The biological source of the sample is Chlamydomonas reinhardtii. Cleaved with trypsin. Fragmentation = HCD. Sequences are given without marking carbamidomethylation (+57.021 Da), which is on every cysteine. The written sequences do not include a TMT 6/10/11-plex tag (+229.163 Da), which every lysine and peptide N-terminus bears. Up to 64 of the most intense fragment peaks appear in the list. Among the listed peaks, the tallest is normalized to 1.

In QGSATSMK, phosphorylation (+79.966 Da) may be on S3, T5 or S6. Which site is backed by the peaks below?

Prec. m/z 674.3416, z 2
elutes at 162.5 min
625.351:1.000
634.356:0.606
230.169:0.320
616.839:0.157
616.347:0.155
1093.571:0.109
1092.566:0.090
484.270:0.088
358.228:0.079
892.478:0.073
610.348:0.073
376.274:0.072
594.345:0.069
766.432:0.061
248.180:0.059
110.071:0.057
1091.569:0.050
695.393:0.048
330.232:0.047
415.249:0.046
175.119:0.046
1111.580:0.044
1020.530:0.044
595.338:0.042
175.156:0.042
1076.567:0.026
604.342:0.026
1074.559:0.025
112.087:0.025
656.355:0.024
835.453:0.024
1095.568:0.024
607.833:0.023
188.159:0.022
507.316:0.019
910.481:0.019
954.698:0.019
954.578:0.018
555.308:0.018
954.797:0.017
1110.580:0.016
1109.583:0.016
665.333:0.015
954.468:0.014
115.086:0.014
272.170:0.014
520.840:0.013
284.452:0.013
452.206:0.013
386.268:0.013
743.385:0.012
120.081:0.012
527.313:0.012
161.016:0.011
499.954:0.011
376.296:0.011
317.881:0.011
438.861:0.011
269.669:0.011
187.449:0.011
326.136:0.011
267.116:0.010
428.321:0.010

Take y4 at 695.393 and y5 at 766.432: this evidence fits S3 and not T5. There is a fit between y3 at 594.345, y4 at 695.393 and y5 at 766.432 and S3, and none between y3 at 594.345, y4 at 695.393 and y5 at 766.432 and S6. Site: S3. Peptide: QGS[+79.9663]ATSMK.

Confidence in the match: 0.99
Annotated peaks: whole tag = 230.169, a1 = 330.232, b1 = 358.228, y1 = 376.274, b2 = 415.249, b3-H3PO4 = 484.270, y2 = 507.316, b4-H3PO4 = 555.308, y3 = 594.345, precursor-H3PO4^2 = 625.351, b5-H3PO4 = 656.355, precursor-H2O^2 = 665.333, y4 = 695.393, b6-H3PO4 = 743.385, y5 = 766.432, y6-H3PO4 = 835.453, y7-H3PO4 = 892.478